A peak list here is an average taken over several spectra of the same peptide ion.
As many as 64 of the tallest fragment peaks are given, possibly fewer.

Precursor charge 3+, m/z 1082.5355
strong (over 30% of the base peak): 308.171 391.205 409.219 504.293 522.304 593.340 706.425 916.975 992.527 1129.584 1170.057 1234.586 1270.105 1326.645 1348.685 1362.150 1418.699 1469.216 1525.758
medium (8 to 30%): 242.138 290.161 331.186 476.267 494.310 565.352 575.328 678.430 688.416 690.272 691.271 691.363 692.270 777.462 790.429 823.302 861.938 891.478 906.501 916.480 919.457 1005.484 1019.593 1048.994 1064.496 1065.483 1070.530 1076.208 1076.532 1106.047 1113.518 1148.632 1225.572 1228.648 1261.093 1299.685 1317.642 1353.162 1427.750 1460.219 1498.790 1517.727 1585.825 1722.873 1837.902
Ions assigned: y4 at 476.267, y6 +SQ at 691.363, y7 +V at 790.429, y8 +T at 891.478, y9 +T at 992.527, y10 +H at 1129.584, y11 +V at 1228.648, y12 +A at 1299.685, y13 +Q at 1427.750, y14 +A at 1498.790, y15 +S at 1585.825, y16 +H at 1722.873, y16++ at 861.938, y17 +D at 1837.902, y17++ at 919.457, y19++ +GD at 1005.484, y20++ +S at 1048.994, y21++ +E at 1113.518, y22++ +L at 1170.057, y23++ +E at 1234.586, y24++ +A at 1270.105, y25++ +I at 1326.645, y26++ +A at 1362.150, y27++ +L at 1418.699, y28++ +T at 1469.216, y29++ +L at 1525.758, y23-H2O++ at 1225.572, y24-H2O++ at 1261.093, y25-H2O++ at 1317.642, y26-H2O++ at 1353.162, y28-H2O++ at 1460.219, precursor-H2O+++ at 1076.532, internal-AVH at 308.171, internal-AVHT at 409.219
Matches:
- (cm)-HLTLAIAELESGDDHSAQAVHTTVSQSLEK, probability 0.99
Molecular formula: C137H221N39O52; Calculated mass: 3244.5848 Da; Explained intensity: 60%; Bond coverage: 24 of 29; Protein match: Uncharacterized protein YfcL (yfcL, P64540); Position in protein: 34-63; Taxon: Escherichia coli; Residues the ladder does not order: G12-D13, S25-Q26, S27-K30

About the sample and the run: The biological source of the sample is Escherichia coli. The fragmentation method was HCD.